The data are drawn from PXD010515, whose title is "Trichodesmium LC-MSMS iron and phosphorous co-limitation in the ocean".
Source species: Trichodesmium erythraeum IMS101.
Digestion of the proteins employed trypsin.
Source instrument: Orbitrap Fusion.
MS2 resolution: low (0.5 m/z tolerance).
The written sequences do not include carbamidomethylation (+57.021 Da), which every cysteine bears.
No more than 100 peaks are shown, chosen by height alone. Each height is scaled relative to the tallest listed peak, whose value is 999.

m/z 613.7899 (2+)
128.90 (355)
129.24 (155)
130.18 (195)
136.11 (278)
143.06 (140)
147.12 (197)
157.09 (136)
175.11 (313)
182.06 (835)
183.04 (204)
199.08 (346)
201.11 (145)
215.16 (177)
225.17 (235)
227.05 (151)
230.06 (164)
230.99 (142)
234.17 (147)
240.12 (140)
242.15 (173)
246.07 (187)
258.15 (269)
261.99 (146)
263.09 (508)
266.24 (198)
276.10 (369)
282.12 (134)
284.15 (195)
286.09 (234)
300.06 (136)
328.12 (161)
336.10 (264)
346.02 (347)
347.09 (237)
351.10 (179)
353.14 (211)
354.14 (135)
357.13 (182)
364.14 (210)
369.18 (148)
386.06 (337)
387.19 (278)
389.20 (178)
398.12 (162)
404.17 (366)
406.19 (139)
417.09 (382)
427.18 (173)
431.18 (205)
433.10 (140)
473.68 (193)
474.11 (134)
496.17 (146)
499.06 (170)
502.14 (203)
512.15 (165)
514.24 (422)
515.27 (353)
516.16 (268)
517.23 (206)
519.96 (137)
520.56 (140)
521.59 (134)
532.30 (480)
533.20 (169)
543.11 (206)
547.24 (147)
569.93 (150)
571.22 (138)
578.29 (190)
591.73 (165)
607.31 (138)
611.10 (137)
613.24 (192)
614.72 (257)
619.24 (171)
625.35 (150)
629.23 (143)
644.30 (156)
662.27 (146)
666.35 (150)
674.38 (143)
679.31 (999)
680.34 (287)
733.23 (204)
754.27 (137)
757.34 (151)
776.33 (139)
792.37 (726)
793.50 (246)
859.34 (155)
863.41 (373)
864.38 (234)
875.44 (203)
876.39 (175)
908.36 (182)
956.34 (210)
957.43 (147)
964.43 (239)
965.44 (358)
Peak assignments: 147.12 -> y1 | 258.15 -> y2-H2O | 263.09 -> b2 | 276.10 -> y2 | 336.10 -> a3 | 346.02 -> b3-H2O | 364.14 -> b3 | 404.17 -> y3 | 417.09 -> b4-H2O | 514.24 -> y4-H2O | 532.30 -> y4 | 533.20 -> y4 13C | 662.27 -> y5-NH3 | 679.31 -> y5 | 680.34 -> y5 13C | 792.37 -> y6 | 793.50 -> y6 13C | 863.41 -> y7 | 864.38 -> y7 13C | 964.43 -> y8
Candidate sequences:
1. DM[+15.9949]TALFQQEK [99%]
Elemental formula: C52H83N13O19S
Monoisotopic mass: 1225.5649 Da
Precursor error: +0.3 ppm
Intensity explained: 32%
Bonds covered: 8 of 9
From protein: ATP-binding region, ATPase-like (Tery_4127, Q10X89)
Position in protein: 576-585
Taxon: Trichodesmium erythraeum
Observed mass: 1225.565 Da
Residues the ladder does not order: D1-M2